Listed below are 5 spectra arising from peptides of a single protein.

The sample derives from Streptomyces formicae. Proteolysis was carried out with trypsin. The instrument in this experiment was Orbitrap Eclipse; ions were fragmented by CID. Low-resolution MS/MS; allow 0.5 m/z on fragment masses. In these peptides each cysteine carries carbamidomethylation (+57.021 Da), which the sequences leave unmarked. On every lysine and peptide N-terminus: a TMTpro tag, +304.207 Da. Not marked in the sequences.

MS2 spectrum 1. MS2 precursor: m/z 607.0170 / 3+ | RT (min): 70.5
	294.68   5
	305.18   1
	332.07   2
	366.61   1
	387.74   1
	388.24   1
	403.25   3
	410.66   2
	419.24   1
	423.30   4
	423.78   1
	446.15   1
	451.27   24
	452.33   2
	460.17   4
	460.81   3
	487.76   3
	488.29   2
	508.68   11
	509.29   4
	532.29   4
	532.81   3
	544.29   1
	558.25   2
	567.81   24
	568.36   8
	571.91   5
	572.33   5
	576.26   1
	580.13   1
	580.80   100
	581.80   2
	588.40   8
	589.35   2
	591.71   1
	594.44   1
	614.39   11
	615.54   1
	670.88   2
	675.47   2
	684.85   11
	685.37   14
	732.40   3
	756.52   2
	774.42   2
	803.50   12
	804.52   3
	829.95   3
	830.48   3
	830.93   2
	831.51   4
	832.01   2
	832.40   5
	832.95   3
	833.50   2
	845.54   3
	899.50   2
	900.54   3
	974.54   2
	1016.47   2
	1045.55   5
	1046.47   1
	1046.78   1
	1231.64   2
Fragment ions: 451.27 y1 +K, 588.40 y2 +H, 294.68 y2++, 732.40 b4, 1045.55 b7 +LEA, 1231.64 b8 +W, 684.85 b9++ +H, 756.52 y3-H2O, 452.33 y1 13C, 589.35 y2 13C, 1046.47 b7 13C
Interpretation: AVQELEAWHK
Estimated confidence: confident

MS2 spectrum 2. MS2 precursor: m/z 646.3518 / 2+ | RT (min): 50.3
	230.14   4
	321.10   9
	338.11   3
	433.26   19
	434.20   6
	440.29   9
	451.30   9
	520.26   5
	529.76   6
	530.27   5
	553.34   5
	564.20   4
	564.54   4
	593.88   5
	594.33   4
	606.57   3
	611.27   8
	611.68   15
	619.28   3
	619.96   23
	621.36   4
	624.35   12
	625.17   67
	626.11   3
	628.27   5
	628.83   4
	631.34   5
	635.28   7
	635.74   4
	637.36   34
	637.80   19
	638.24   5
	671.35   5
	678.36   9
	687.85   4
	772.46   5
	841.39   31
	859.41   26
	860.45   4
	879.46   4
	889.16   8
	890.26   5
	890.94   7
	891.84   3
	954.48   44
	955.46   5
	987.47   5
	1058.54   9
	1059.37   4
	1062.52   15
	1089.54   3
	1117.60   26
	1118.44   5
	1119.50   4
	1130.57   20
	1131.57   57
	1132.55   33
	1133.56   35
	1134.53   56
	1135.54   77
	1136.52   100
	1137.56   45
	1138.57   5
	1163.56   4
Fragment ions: 338.11 y2 +YR, 451.30 y3 +L, 671.35 y5 +GY, 772.46 y6 +T, 859.41 y7 +S, 433.26 b1 +Q, 520.26 b2 +S, 621.36 b3 +T, 678.36 b4 +G, 841.39 b5 +Y, 954.48 b6 +L, 1117.60 b7 +Y, 321.10 y2-NH3, 1089.54 a7, 637.36 p-H2O++, 860.45 y7 13C, 955.46 b6 13C, 1118.44 b7 13C
Interpretation: QSTGYLYR
Estimated confidence: confident

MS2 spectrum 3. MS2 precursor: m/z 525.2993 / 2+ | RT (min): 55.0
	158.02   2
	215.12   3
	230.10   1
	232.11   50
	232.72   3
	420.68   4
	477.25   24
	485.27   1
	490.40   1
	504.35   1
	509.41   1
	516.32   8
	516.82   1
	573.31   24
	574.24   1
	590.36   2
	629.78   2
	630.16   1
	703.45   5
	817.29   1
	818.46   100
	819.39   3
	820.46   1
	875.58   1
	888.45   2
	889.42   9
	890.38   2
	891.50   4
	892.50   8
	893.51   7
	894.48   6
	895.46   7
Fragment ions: 232.11 y2 +GR, 573.31 y5 +LLD, 477.25 b2 +GD, 590.36 b3 +L, 703.45 b4 +L, 818.46 b5 +D, 215.12 y2-NH3, 516.32 p-H2O++, 574.24 y5 13C, 819.39 b5 13C
Interpretation: GDLLDGR
Estimated confidence: confident

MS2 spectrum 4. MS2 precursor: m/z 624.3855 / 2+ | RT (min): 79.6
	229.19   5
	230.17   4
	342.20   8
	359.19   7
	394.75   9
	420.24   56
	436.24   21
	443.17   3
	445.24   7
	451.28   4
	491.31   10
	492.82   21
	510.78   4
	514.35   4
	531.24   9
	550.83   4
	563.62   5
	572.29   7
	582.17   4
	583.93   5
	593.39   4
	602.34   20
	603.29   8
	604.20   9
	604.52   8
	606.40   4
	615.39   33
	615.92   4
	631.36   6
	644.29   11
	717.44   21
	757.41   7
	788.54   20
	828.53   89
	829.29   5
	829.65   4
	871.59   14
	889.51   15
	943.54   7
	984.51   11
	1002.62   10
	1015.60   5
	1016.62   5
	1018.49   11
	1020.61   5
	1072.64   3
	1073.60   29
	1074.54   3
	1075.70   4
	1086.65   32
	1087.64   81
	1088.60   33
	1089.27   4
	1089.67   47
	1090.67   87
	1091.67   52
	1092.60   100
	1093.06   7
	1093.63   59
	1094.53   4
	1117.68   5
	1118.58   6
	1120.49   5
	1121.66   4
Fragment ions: 359.19 y3 +LAR, 531.24 y5 +AT, 644.29 y6 +L, 757.41 y7 +L, 828.53 y8 +A, 420.24 b1 +D, 491.31 b2 +A, 604.20 b3 +L, 717.44 b4 +L, 788.54 b5 +A, 889.51 b6 +T, 1002.62 b7 +L, 1073.60 b8 +A, 229.19 y2-NH3, 342.20 y3-NH3, 443.17 y4-NH3, 514.35 y5-NH3, 871.59 b6-H2O, 984.51 b7-H2O, 615.39 p-H2O++, 1074.54 b8 13C
Interpretation: DALLATLAR
Estimated confidence: confident

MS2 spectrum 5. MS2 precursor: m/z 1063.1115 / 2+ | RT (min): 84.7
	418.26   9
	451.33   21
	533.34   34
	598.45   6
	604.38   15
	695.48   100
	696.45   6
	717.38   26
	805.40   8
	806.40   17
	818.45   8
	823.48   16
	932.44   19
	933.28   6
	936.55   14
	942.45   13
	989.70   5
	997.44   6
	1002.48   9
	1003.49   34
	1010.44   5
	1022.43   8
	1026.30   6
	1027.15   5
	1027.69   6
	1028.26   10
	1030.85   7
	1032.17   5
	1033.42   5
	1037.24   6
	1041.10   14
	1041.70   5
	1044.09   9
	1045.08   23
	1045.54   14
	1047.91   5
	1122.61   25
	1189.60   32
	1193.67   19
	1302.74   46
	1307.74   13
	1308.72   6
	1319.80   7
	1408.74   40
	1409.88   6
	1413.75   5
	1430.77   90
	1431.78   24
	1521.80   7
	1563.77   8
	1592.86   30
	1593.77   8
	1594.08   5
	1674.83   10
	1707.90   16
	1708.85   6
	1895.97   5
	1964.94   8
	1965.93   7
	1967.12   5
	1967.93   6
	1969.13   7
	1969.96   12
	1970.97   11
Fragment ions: 451.33 y1 +K, 598.45 y2 +F, 695.48 y3 +P, 823.48 y4 +Q, 936.55 y5 +I, 1122.61 y7 +GE, 1193.67 y8 +A, 1307.74 y9 +N, 1408.74 y10 +T, 1521.80 y11 +I, 1592.86 y12 +A, 1707.90 y13 +D, 418.26 b1 +I, 533.34 b2 +D, 604.38 b3 +A, 717.38 b4 +I, 818.45 b5 +T, 932.44 b6 +N, 1003.49 b7 +A, 1189.60 b9 +GE, 1302.74 b10 +I, 1430.77 b11 +Q, 1674.83 b13 +PF, 805.40 y4-H2O, 806.40 y4-NH3, 1413.75 b11-NH3, 696.45 y3 13C, 933.28 b6 13C, 1308.72 y9 13C, 1409.88 y10 13C, 1431.78 b11 13C, 1593.77 y12 13C, 1708.85 y13 13C
Interpretation: IDAITNAGEIQPFK
Estimated confidence: confident

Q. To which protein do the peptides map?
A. Putative penicillin acylase (KY5_1558c, A0A291Q500).

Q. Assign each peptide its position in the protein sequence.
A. IDAITNAGEIQPFK (260-273), QSTGYLYR (506-513), GDLLDGR (699-705), AVQELEAWHK (758-767), DALLATLAR (879-887).

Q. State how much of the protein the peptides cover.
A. That is 48 of 945 residues, so 5%.